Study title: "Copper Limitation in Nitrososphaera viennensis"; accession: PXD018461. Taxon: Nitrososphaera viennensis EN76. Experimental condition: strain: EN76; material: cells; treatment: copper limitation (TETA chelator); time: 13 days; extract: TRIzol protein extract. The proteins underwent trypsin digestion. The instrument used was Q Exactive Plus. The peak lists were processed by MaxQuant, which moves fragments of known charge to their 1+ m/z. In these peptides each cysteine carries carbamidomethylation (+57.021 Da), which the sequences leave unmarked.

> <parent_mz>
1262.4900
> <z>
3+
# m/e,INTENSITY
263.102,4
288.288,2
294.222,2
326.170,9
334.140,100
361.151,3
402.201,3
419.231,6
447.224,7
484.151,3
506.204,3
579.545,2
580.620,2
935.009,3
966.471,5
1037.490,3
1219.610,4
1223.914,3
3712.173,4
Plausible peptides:
1. AFDLPLDGHAAESHDDDEESSMDMSGNM[Oxidation]TGNNMTQ (0.15)
2. AFDLPLDGHAAESHDDDEESSMDM[Oxidation]SGNMTGNNMTQ (0.15)
3. AFDLPLDGHAAESHDDDEESSM[Oxidation]DMSGNMTGNNMTQ (0.15)
4. AFDLPLDGHAAESHDDDEESSMDMSGNMTGNNM[Oxidation]TQ (0.10)
5. another sequence or form (0.45)
Localization is not certain.
Neutral mass: 3784.448 Da
Assignments, assuming the first: [(334.140, "b3"), (447.224, "b4"), (966.471, "b9"), (1037.490, "b10"), (361.151, "y3-H2O"), (419.231, "a4"), (263.102, "internal FD"), (326.170, "internal DLP")]